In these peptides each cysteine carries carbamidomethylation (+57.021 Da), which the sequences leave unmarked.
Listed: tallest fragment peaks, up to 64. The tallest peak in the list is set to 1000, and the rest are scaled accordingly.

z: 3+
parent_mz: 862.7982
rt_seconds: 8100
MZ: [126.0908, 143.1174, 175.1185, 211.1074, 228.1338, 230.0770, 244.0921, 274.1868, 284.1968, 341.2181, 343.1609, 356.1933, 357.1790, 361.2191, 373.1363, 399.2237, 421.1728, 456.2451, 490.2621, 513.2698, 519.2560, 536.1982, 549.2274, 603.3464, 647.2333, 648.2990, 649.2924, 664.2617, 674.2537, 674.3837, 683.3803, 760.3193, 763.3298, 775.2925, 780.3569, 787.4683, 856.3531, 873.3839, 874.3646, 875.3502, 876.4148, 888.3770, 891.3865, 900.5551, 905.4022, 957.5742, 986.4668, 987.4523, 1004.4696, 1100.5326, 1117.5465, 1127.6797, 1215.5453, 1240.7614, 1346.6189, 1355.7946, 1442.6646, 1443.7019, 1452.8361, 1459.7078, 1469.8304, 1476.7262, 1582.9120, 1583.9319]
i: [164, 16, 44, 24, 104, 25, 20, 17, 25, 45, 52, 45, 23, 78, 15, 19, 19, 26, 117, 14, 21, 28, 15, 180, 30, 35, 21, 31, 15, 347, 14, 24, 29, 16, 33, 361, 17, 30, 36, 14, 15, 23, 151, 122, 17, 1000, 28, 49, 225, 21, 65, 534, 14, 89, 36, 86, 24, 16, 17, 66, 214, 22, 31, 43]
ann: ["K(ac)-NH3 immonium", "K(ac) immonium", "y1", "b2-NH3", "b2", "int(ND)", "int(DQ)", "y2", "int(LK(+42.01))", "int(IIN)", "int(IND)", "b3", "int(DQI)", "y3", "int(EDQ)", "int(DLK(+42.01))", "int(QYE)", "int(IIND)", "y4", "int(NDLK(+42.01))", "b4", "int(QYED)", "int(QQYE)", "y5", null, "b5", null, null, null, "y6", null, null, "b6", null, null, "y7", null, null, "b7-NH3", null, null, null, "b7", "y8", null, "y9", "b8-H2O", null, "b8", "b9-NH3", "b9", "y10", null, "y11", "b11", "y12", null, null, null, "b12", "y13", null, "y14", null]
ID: VQQYEDQIINDLK(+42.01)GLLAIESVR - high, 90%
Modifications: acetylation on K13
Elemental formula: C114H188N30O38
Theoretical neutral mass: 2585.3701 Da
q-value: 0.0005

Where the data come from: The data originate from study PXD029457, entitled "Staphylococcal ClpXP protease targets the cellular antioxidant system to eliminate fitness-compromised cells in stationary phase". Derived from Staphylococcus aureus. Proteins were digested with trypsin. The instrument used was Orbitrap Fusion Lumos.